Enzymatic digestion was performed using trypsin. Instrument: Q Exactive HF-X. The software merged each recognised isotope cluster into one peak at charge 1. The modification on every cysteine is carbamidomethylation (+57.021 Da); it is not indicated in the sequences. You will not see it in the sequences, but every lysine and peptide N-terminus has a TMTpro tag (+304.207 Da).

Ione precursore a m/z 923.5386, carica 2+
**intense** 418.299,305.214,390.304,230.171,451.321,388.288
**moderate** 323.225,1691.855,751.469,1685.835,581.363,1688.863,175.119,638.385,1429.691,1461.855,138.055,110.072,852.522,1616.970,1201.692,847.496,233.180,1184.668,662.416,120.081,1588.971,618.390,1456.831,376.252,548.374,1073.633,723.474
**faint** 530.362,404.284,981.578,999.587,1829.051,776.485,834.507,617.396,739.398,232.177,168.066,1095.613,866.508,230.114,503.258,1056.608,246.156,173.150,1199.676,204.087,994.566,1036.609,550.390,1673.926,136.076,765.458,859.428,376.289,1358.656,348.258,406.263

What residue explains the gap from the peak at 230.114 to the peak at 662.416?
Gap of 432.302 observed, consistent with residue mass 432.302 for lysine (K) with a TMTpro tag.

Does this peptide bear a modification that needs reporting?
No reportable modification.

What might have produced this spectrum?
IYGLTFGQKPN
ID confidence: 0.99
Competing matches: none close

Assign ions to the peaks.
Imm-F: 120.081
Imm-Y: 136.076
y2+: 230.114
intact tag: 305.214
a1+: 390.304
b1+: 418.299
b2+: 581.363
internal GQK: 618.390
b3+: 638.385
y3+: 662.416
a4+: 723.474
b4+: 751.469
internal FGQK: 765.458
b5-H2O+: 834.507
y5+: 847.496
b5+: 852.522
b6-H2O+: 981.578
y6+: 994.566
b6+: 999.587
b7+: 1056.608
y7+: 1095.613
b8+: 1184.668
a9+: 1588.971
b9+: 1616.970

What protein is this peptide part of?
Podocan (PODN, Q7Z5L7), residues 182 to 192.

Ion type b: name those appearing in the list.
b1, b2, b3, b4, b5, b6, b7, b8 and b9.

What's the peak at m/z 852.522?
The peak at m/z 852.522 is b5+: the first 5 residues (IYGLT), charge 1+.